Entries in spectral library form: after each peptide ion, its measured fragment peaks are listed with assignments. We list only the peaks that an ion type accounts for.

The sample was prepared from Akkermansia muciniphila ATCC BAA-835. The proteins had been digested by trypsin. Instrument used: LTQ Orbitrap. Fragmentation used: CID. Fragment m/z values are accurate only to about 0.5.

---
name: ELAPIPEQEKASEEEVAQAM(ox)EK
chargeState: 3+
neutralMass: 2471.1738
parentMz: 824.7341
mz: [423.22,494.10,524.18,603.93,622.18,693.22,694.19,720.48,733.52,744.05,792.41,881.31,890.56,916.79,921.41,925.70,975.17,989.82,1016.30,1025.38,1080.09,1098.87,1115.26]
intensity: [4,6,3,3,11,19,4,19,3,18,6,10,10,8,4,9,65,6,8,7,100,4,11]
assignment: ["y3","y4","b5","b11^2","y5","y6","y6 M+1","y19^3","y13^2","y20^3","y7","b16-H2O^2","b16^2","b17-H2O^2","y8","b17^2","y17^2","b18^2","b19-H2O^2","b19^2","y19^2","b20^2","y20^2"]
Chance of being right: 0.99

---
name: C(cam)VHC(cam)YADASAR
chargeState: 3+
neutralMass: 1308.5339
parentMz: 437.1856
mz: [246.23,260.02,333.28,360.54,396.01,404.37,444.67,453.74,457.19,489.21,519.29,520.30,523.77,525.74,590.51,720.16,791.16]
intensity: [9,9,37,37,100,40,10,75,8,29,85,11,8,11,11,20,19]
assignment: ["y2","b2 or y5^2","y3","b5^2","b6^2","y4","b7-H2O^2","b7^2","y8^2","b8^2","y5","y5 M+1","b9-H2O^2","y9^2","y6","b5","b6"]
Chance of being right: 0.99